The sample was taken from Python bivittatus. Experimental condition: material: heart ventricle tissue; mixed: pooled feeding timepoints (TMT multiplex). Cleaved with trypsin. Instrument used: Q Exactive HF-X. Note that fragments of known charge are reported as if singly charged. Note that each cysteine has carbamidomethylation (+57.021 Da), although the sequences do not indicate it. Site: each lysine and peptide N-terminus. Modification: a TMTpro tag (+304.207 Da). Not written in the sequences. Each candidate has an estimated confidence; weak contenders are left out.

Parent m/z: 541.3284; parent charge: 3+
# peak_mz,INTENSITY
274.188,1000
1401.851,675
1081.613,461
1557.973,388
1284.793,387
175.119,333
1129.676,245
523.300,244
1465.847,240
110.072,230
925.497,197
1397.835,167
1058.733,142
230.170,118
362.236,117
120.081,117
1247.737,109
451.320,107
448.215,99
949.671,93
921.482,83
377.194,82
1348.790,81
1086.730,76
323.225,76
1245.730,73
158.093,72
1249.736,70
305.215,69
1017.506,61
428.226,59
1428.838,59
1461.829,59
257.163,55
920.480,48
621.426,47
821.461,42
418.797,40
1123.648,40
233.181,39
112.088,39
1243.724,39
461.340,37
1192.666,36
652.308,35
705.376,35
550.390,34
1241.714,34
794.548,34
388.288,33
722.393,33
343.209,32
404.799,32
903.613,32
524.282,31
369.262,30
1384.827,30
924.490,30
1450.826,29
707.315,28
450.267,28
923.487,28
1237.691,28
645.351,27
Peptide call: KVIHM(ox)DVR (confidence 0.99)
Modifications: oxidation on M5; Calculated monoisotopic mass: 1620.9631 Da; Mass error: +0.2 ppm; Residues whose order the peaks leave open: M5-D6
Peaks accounted for:
y1: 175.119
y2: 274.188
b1 2+: 369.262
b2 2+: 418.797
b3: 949.671
b4: 1086.730
b6: 1348.790
y1-NH3: 158.093
y2-NH3: 257.163
y6-CH4SO: 722.393
y7-CH4SO: 821.461
b6-CH4SO: 1284.793
a4: 1058.733
imm H: 110.072
imm R-NH3: 112.088
whole tag: 305.215